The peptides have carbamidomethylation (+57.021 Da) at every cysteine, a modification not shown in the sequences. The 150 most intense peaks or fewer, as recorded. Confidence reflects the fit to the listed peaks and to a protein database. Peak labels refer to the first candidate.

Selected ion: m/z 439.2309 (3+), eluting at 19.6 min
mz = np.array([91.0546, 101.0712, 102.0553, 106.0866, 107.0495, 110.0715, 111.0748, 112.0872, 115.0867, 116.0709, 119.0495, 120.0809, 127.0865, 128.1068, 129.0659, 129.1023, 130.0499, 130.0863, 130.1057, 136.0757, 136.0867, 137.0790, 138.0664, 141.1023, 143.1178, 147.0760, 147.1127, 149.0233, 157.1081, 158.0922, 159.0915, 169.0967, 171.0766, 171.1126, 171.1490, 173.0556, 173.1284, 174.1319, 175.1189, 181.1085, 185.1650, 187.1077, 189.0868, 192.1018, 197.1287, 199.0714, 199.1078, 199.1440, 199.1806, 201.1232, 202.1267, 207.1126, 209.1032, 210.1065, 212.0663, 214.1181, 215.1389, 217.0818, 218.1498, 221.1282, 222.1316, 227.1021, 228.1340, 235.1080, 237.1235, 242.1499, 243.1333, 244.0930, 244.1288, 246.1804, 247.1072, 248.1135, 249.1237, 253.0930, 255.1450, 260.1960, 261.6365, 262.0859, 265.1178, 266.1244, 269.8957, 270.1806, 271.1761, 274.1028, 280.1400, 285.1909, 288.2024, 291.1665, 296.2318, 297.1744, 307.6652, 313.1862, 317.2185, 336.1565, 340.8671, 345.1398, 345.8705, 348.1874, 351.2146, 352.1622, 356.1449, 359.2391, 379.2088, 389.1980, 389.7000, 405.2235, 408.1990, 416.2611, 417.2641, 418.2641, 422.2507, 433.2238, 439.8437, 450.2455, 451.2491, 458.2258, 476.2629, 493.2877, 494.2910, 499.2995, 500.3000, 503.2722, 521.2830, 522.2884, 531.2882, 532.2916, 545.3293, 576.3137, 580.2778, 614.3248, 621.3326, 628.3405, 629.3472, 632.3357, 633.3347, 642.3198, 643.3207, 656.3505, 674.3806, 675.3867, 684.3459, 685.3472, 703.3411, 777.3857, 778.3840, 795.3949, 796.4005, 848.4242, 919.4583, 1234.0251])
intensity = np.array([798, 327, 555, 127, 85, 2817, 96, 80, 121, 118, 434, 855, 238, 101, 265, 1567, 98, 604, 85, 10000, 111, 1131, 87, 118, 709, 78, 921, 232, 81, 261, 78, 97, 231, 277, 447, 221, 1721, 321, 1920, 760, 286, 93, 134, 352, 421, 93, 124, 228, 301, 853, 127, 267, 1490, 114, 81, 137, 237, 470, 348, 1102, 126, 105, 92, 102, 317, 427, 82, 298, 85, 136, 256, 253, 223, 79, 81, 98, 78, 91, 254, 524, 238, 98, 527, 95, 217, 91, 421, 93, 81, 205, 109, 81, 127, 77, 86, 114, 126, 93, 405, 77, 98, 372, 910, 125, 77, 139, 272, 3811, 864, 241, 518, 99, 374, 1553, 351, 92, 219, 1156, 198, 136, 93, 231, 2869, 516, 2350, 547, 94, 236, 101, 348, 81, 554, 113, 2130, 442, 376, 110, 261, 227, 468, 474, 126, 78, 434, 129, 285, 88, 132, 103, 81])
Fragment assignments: 175.12 = y1, 288.20 = y2, 359.24 = y3, 416.26 = y4, 531.29 = y5, 632.34 = y6, 795.39 = y7, 209.10 = b2, 266.12 = b3, 379.21 = b4, 450.25 = b5, 521.28 = b6, 684.35 = b7, 157.11 = y1-H2O, 158.09 = y1-NH3, 271.18 = y2-NH3, 614.32 = y6-H2O, 307.67 = y6-H2O++, 777.39 = y7-H2O, 389.20 = y7-H2O++, 848.42 = y8-H2O, 919.46 = y9-H2O, 503.27 = b6-H2O, 181.11 = a2, 351.21 = a4, 422.25 = a5, 493.29 = a6, 656.35 = a7, 433.22 = precursor-H2O+++, 101.07 = AG-CO internal, 129.07 = AG internal, 143.12 = GL-CO internal, 171.11 = GL internal, 173.06 = DG internal, 189.09 = TD-CO internal, 199.07 = TD-H2O internal, 207.11 = AY-CO internal, 217.08 = TD internal, 235.11 = AY internal, 237.12 = YT-CO internal, 242.15 = AGL internal, 244.09 = DGA internal, 247.11 = YT-H2O internal, 265.12 = YT internal, 274.10 = TDG internal, 313.19 = AGLA internal, 336.16 = AYT internal, 345.14 = TDGA internal, 110.07 = Imm-H, 112.09 = Imm-R-NH3, 136.08 = Imm-Y, 111.07 = Imm-H 13C, 137.08 = Imm-Y 13C, 210.11 = b2 13C, 389.70 = y7-H2O++ 13C, 417.26 = y4 13C, 418.26 = y4 13C2, 451.25 = b5 13C, 494.29 = a6 13C, 522.29 = b6 13C, 532.29 = y5 13C, 633.33 = y6 13C, 685.35 = b7 13C, 778.38 = y7-H2O 13C, 796.40 = y7 13C
Best hit: HAGLAAYTDGAIR
Confidence: high
Modifications: none
Formula: C57H90N18O18
Calculated monoisotopic mass: 1314.6680 Da
Mass error: +2.1 ppm
Explained intensity: 68%
Cleavages seen: 11 of 12
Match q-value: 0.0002
Species: Roseburia intestinalis
Residues the ladder does not order: H1-A2

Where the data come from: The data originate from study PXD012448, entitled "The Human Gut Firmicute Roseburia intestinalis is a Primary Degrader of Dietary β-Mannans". Organism: Roseburia intestinalis L1-82. Conditions of this sample: strain: L1-82; genome: PRJNA30005; medium: YCFA with 0.5% acetylated galactoglucomannan; time: mid-exponential phase. Peptides were produced with trypsin as the protease. Acquisition details: instrument Q Exactive, fragmentation HCD.